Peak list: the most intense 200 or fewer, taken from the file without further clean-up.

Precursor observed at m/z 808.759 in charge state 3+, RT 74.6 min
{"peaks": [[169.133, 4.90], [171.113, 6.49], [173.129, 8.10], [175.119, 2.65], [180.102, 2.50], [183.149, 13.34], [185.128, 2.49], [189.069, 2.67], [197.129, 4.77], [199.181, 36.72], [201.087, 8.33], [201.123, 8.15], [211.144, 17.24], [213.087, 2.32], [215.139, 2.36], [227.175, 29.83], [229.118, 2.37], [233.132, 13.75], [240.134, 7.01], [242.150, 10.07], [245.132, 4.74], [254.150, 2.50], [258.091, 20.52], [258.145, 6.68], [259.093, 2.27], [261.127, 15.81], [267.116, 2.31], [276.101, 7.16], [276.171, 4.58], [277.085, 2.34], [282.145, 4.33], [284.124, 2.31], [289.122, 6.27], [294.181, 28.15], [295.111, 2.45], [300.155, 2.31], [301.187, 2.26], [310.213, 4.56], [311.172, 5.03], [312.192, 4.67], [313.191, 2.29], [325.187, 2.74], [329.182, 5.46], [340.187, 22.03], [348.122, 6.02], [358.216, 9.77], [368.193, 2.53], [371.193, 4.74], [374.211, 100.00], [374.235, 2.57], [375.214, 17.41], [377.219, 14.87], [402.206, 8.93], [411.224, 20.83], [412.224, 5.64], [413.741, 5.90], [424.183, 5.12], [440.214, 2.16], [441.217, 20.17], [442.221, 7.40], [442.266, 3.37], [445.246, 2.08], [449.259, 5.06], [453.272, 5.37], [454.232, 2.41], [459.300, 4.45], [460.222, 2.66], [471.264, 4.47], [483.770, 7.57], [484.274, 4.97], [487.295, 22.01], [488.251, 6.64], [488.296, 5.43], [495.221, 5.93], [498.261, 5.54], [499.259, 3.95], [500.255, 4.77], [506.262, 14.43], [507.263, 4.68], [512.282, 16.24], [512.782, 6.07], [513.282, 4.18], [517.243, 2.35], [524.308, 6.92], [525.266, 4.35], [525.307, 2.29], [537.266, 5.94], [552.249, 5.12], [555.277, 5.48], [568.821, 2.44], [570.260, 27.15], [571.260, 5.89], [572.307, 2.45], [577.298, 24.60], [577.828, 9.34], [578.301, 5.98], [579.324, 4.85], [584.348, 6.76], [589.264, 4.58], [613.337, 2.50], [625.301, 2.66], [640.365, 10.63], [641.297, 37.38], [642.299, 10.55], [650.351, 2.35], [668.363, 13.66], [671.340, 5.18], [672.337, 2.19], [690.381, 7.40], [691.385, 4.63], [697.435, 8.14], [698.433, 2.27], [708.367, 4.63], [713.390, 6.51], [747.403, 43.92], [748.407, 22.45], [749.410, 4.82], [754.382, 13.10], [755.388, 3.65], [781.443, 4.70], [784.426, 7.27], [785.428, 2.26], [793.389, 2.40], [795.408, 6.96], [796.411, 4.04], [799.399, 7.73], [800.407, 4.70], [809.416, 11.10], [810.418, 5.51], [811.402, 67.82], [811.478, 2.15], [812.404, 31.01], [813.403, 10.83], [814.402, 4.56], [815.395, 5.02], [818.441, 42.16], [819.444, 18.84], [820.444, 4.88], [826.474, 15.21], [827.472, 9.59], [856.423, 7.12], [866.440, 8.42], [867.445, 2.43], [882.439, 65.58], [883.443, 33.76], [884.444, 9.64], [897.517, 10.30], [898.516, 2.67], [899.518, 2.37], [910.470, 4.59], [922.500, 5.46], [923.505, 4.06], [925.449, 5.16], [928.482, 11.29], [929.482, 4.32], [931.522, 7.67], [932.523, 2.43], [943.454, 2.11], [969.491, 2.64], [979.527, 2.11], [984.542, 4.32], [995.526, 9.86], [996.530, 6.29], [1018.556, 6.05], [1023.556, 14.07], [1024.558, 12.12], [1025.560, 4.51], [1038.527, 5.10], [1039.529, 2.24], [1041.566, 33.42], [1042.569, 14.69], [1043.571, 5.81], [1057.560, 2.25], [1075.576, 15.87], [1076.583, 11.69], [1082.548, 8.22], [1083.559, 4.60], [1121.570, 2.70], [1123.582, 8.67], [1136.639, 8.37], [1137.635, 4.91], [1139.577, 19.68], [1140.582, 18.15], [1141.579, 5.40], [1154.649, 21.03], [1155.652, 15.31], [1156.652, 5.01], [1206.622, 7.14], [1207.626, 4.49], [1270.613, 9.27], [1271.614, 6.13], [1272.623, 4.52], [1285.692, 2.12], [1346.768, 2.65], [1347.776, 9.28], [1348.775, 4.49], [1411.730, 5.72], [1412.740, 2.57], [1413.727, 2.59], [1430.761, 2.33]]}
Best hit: IIM[+15.9949]LPLEASGLMGSIAGIAEM[+15.9949]FK
Match probability: 99%
Mods: oxidation on M3 and oxidation on M21
Monoisotopic mass: 2423.2514 Da
Share of listed intensity explained: 77%
Bond coverage: 20 of 22
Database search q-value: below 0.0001
Order taken from the database: F22-K23
Fragment assignments:
internal GL	171.11
internal SI-28	173.13
internal LP-28	183.15
internal IA	185.13
internal MG	189.07
a2	199.18
internal EA	201.09
internal SI	201.12
internal LP	211.14
b2	227.18
internal IM[+15.9949]-28	233.13
internal SGL-18	240.13
internal IAG	242.15
internal LM	245.13
internal MGS-18	258.09
internal SGL	258.15
internal MGS-18 iso1	259.09
internal IM[+15.9949]	261.13
internal M[+15.9949]F-28	267.12
internal MGS	276.10
y2-18	276.17
internal EM[+15.9949]	277.09
y2	294.18
internal M[+15.9949]F	295.11
b3-64	310.21
internal ASGL	329.18
internal PLE	340.19
internal AEM[+15.9949]	348.12
internal GIAE	371.19
b3	374.21
b3 iso1	375.21
y3-64	377.22
internal PLEA	411.22
internal PLEA iso1	412.22
y3	441.22
y3 iso1	442.22
internal LPLE	453.27
a4	459.30
internal IM[+15.9949]LP	471.26
b4	487.30
b4 iso1	488.30
y9^2	498.26
y4-64	506.26
y4-64 iso1	507.26
y4-18	552.25
internal PLEASG	555.28
y4	570.26
y4 iso1	571.26
y5-64	577.30
y5-64 iso1	578.30
b5	584.35
y5	641.30
y5 iso1	642.30
y6-64	690.38
y6-64 iso1	691.39
b6	697.44
b6 iso1	698.43
y7-64	747.40
y7-64 iso1	748.41
y7-64 iso2	749.41
y6	754.38
y6 iso1	755.39
y7-18	793.39
y7	811.40
y7 iso1	812.40
y7 iso2	813.40
y7 iso3	814.40
y8-64	818.44
y8-64 iso1	819.44
y8-64 iso2	820.44
b7	826.47
b7 iso1	827.47
y8	882.44
y8 iso1	883.44
y8 iso2	884.44
b8	897.52
b8 iso1	898.52
b8 iso2	899.52
y9-64	931.52
y9-64 iso1	932.52
y19^2	969.49
b9	984.54
y9	995.53
y9 iso1	996.53
y10-64	1018.56
b10-18	1023.56
b10-18 iso1	1024.56
b10-18 iso2	1025.56
b10	1041.57
b10 iso1	1042.57
b10 iso2	1043.57
y11-64	1075.58
y11-64 iso1	1076.58
y10	1082.55
y10 iso1	1083.56
y11-18	1121.57
b11-18	1136.64
b11-18 iso1	1137.64
y11	1139.58
y11 iso1	1140.58
y11 iso2	1141.58
b11	1154.65
b11 iso1	1155.65
b11 iso2	1156.65
y12-64	1206.62
y12-64 iso1	1207.63
y12	1270.61
y12 iso1	1271.61
y12 iso2	1272.62
b12	1285.69
b14-18	1411.73
b14-18 iso1	1412.74

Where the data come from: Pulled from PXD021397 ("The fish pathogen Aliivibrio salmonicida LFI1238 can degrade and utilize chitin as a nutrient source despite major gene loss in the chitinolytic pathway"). Sampled organism(s): Aliivibrio salmonicida LFI1238. Sample conditions: strain: LFI1238; medium: minimal medium with 1% beta-chitin as sole carbon source; time: mid-exponential phase. Digestion of the proteins employed trypsin. Spectra were acquired by HCD fragmentation; the instrument was Q Exactive.